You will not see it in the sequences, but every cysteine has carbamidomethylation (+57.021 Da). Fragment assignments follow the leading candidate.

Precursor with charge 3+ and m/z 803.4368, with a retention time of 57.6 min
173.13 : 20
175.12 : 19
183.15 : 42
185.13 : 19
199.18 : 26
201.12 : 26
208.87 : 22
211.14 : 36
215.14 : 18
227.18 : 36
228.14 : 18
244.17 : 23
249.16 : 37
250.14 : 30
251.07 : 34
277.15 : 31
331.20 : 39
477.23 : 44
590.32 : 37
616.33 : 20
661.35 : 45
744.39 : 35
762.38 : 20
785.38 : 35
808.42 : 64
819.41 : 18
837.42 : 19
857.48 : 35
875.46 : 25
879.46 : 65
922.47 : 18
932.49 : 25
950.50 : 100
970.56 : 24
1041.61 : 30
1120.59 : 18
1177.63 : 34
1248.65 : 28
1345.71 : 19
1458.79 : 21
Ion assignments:
- b9, 950.50
- y8, 879.46
- y7, 808.42
- y6, 661.35
- y4, 477.23
- int LP-CO, 183.15
- a2, 249.16
- y5, 590.32
- int LL, 227.18
- int LP, 211.14
- y12, 1177.63
- b2, 277.15
- y13, 1248.65
- int LL-CO, 199.18
- int SL, 201.12
- b9-H2O, 932.49
- b15, 1458.79
- int SL-CO, 173.13
- b14, 1345.71
- b8, 837.42
- int IA, 185.13
- int GGI, 228.14
- b8-H2O, 819.41
- y11, 1120.59
Candidate: YLMAGTSLLPIAGGIAAFAIDQSK (firm)
Modifications: none
Molecular formula: C110H178N26O32S
Monoisotopic mass: 2407.2821 Da
Mass error: +2.7 ppm
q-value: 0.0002
Observed mass: 2407.289 Da
Order not fixed by the main ion series: Y1-L2, M3-L8, P10-I11, D21-K24

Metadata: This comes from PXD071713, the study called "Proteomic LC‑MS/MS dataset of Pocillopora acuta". The sample was prepared from Pocillopora acuta. Experimental condition: material: whole larvae (pool of 10); time: stage 4 settler. The protease here was trypsin. Acquisition: HCD on Q Exactive HF.